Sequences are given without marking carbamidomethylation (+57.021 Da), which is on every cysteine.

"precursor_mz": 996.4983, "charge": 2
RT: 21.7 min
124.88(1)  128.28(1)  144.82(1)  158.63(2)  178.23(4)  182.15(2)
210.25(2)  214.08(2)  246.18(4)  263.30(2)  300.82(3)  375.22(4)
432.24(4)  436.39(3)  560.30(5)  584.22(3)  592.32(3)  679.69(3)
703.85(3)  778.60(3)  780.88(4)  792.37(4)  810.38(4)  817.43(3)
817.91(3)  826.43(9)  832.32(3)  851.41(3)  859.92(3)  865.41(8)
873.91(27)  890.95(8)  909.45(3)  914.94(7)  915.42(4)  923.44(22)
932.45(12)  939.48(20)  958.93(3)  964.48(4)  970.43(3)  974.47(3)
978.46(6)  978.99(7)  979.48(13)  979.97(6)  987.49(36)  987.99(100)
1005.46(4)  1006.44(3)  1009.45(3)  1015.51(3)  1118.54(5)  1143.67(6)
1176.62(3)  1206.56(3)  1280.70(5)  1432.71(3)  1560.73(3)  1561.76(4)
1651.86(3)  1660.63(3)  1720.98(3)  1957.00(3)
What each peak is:
y2 246.18
y3 375.22
y4 432.24
y5 560.30
b5 584.22
b14^2 780.88
y8 817.43
y15-NH3^2 817.91
y15^2 826.43
b7-NH3 832.32
b16-NH3^2 865.41
b16^2 873.91
y16^2 890.95
b17-NH3^2 914.94
b17^2 923.44
y17^2 939.48
precursor-H2O^2 987.49
precursor-NH3^2 987.99
b8 1005.46
b9 1118.54
y11 1143.67
y12 1280.70
b13 1432.71
b14 1560.73
y15 1651.86
Match: NPENEQHRLGSGLQGEVK 99%
Modified residues: none
Molecular formula: C82H134N28O30
Monoisotopic mass: 1990.9821 Da
Backbone bonds with an ion: 14 of 17
Measured neutral mass: 1990.982 Da
Stretches of unproven order: N4-E5, S11-L13

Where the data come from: The sample: run type: standard. Which fragmentation method? HCD. The sample consists of synthetic peptides.